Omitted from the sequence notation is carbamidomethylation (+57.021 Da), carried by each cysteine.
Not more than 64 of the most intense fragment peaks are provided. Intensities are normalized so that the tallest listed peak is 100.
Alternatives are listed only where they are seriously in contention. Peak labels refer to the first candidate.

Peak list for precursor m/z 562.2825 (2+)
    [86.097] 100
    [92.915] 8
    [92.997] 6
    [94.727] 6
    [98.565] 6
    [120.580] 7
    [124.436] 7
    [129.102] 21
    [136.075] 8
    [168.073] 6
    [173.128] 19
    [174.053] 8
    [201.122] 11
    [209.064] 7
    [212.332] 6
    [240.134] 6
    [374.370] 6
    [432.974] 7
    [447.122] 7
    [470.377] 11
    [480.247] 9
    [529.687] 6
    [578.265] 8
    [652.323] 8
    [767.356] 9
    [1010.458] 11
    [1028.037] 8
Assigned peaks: 480.247 y4; 652.323 y6; 767.356 y7; 201.122 b2; 129.102 y1-H2O; 240.134 b3-H2O; 173.128 a2; 86.097 imm L/I
ID: ISGVDTAGFEK [fairly high]
Elemental formula: C49H78N12O18
Calculated monoisotopic mass: 1122.5557 Da
Intensity explained: 57%
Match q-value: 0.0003
Stretches of unproven order: I1-S2, G3-V4, T6-A7, G8-K11

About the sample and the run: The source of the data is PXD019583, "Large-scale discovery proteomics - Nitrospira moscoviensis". Organism: Nitrospira moscoviensis. Sample conditions: run type: fraction series; strain: M-1; genome: NZ_CP011801.1; material: cells; medium: NOB mineral salts medium with nitrite; setting: membrane bioreactor, steady state; extract: soluble protein fraction, high pH reversed-phase fractionated; fraction: high pH fraction 7. Digested with trypsin. Instrument used: Q Exactive.